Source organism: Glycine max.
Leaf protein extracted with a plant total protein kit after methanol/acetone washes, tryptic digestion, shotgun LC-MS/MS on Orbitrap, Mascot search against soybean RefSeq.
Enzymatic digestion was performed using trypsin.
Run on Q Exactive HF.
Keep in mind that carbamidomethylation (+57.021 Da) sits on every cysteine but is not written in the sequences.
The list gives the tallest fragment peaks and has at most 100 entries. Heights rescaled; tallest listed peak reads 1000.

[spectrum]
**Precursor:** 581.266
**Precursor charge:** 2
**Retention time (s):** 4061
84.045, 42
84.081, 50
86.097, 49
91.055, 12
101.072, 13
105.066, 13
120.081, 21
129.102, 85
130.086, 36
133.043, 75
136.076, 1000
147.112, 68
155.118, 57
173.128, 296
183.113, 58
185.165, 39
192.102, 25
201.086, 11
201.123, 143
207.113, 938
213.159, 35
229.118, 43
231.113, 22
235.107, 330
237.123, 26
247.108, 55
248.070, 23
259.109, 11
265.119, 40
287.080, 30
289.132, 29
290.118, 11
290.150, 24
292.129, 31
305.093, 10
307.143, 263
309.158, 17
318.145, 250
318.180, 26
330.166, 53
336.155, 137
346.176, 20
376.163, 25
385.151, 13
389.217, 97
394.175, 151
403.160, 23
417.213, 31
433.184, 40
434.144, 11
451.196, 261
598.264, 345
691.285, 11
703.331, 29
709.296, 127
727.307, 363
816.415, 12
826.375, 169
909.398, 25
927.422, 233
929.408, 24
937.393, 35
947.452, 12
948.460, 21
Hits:
- AYTVEFGSCK [0.99]
Explained intensity: 90%
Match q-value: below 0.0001
Assignments:
m/z 84.045: immonium E-H2O
m/z 84.081: immonium K-NH3
m/z 120.081: immonium F
m/z 129.102: y1-H2O
m/z 130.086: y1-NH3
m/z 133.043: immonium C(cam)
m/z 136.076: immonium Y
m/z 147.112: y1
m/z 173.128: TV-CO internal
m/z 183.113: TV-H2O internal
m/z 201.123: TV internal
m/z 207.113: a2
m/z 229.118: VE internal
m/z 235.107: b2
m/z 237.123: YT-CO internal
m/z 247.108: YT-H2O internal
m/z 248.070: SC internal
m/z 265.119: YT internal
m/z 287.080: GSC-H2O internal
m/z 289.132: y2-H2O
m/z 290.118: y2-NH3
m/z 292.129: FGS internal
m/z 305.093: GSC internal
m/z 307.143: y2
m/z 318.145: b3-H2O
m/z 330.166: TVE internal
m/z 336.155: b3
m/z 376.163: y3-H2O
m/z 394.175: y3
m/z 417.213: b4-H2O
m/z 433.184: y4-H2O
m/z 451.196: y4
m/z 598.264: y5
m/z 709.296: y6-H2O
m/z 727.307: y6
m/z 826.375: y7
m/z 927.422: y8